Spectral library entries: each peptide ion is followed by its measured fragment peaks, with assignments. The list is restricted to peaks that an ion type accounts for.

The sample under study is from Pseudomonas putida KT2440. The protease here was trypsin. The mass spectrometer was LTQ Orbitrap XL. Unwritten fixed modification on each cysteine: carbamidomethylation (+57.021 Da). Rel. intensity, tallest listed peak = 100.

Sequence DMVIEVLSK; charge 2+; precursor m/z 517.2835
72.081 35 immonium V
84.081 7 immonium K-NH3
86.097 31 immonium L/I
129.102 10 y1-H2O
147.112 2 y1
185.164 8 internal-VI-CO
201.123 2 internal-LS
213.159 4 internal-VI
219.079 100 a2
234.144 16 y2
243.133 4 internal-IE
247.074 78 b2
342.201 19 internal-VIE
346.141 11 b3
347.228 15 y3
441.272 4 internal-VIEV
446.299 11 y4
575.340 24 y5
688.420 50 y6
787.489 30 y7
Match probability: 99%

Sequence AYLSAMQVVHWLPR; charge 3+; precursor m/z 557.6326
136.075 100 immonium Y
159.077 7 internal-SA
175.119 13 y1
207.112 81 a2
235.107 37 b2
272.171 18 y2
571.333 12 y4
662.353 22 y11 2+
708.393 22 y5
807.455 19 y6
906.529 11 y7
Match probability: 99%